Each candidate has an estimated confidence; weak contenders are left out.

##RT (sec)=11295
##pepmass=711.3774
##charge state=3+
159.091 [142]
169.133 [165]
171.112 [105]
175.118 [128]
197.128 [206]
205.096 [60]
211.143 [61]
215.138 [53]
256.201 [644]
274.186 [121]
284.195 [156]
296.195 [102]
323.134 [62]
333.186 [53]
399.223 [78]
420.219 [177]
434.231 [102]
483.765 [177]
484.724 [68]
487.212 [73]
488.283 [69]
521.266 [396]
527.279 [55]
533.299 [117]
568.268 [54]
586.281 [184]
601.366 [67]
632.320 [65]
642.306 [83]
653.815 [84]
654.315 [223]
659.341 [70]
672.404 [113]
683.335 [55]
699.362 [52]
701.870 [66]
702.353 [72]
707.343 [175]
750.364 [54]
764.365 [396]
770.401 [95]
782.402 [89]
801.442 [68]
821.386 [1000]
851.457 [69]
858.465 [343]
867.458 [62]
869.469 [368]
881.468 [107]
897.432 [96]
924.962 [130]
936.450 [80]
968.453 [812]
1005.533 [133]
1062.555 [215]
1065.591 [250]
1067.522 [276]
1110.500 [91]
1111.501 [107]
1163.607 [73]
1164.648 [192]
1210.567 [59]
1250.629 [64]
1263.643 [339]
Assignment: (cam)-LIDQDKVPVVFGGWTSASR - 80%
Measured neutral mass: 2131.110 Da
Fragment annotation: 821.386 y8, 968.453 y9, 256.201 a2, 521.266 y5, 764.365 y7, 869.469 b7, 1263.643 y12, 1067.522 y10, 1065.591 b9, 197.128 int(VP), 1164.648 b10, 483.765 b8++, 420.219 y4, 707.343 y6, 169.133 int(VP-CO), 284.195 b2, 159.091 imm. W, 924.962 y17++, 175.118 y1, 533.299 b9++, 171.112 b1, 296.195 int(VPV), 770.401 b6, 642.306 b5, 399.223 b3, 487.212 int(DQDK), 851.457 b7-H2O, 632.320 y12++, 205.096 int(FG), 527.279 b4, 333.186 y3

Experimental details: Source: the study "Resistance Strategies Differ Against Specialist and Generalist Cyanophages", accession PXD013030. Experimental condition: organism: Synechococcus; treatment: cyanophage infection. The proteins had been digested by trypsin. Note that the data were acquired on Q Exactive with HCD fragmentation.